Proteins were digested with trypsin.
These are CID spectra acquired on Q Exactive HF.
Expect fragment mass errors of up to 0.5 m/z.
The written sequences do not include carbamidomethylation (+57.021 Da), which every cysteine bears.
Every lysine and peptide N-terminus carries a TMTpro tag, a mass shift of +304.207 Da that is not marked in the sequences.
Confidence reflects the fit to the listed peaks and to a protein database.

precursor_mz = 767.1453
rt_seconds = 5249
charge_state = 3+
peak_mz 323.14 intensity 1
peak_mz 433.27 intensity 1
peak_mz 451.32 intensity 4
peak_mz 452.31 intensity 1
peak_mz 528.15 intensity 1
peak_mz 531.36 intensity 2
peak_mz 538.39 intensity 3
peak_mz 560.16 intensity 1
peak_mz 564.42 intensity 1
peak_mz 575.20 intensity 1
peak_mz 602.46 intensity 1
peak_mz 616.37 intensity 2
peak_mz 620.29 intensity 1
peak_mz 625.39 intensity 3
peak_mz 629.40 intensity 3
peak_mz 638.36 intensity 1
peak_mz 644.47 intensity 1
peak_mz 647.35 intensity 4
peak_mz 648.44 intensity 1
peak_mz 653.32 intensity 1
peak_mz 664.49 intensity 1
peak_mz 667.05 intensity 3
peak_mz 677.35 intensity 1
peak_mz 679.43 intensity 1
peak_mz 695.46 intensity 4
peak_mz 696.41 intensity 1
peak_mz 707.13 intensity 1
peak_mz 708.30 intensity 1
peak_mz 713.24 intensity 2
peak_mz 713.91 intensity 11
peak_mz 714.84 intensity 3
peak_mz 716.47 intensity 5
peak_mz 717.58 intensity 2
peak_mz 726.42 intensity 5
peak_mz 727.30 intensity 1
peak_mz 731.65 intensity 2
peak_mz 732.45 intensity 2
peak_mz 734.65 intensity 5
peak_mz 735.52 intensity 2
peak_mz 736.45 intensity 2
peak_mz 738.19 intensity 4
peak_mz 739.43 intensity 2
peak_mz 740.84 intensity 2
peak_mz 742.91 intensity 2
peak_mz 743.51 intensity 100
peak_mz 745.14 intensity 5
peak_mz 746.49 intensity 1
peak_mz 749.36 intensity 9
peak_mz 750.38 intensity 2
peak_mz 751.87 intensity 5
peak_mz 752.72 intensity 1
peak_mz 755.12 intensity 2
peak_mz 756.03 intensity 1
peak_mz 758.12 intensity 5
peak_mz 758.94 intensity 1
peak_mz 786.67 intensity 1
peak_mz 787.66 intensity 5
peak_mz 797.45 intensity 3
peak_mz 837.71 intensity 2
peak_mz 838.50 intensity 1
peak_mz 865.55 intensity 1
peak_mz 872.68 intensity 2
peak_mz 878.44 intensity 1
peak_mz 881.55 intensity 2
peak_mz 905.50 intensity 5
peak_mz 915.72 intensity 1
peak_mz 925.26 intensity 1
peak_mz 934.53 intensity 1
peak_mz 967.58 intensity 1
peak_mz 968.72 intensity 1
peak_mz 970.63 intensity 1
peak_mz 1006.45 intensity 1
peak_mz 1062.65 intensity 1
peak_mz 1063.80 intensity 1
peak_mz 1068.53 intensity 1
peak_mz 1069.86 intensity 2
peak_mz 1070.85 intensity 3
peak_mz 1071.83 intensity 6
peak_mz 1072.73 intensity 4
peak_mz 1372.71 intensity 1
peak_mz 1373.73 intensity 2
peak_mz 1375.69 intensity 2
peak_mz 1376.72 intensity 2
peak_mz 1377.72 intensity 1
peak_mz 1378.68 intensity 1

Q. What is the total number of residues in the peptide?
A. 14 residues long.

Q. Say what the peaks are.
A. [(451.32, "y1"), (452.31, "y1 13C"), (538.39, "y2"), (625.39, "y3"), (667.05, "b7^2+"), (695.46, "b8^2+"), (726.42, "y4"), (727.30, "y4 13C"), (751.87, "b9^2+"), (787.66, "b10^2+"), (797.45, "y5")]

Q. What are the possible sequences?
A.
1. QKPVGLTGLATSSK	0.99

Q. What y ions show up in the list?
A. y1, y2, y3, y4 and y5.

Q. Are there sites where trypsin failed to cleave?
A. No missed sites.

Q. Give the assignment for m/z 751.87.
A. That's b9^2+ at m/z 751.87, in other words the first 9 residues (QKPVGLTGL), charge 2+.

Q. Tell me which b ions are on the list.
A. b7, b8, b9 and b10.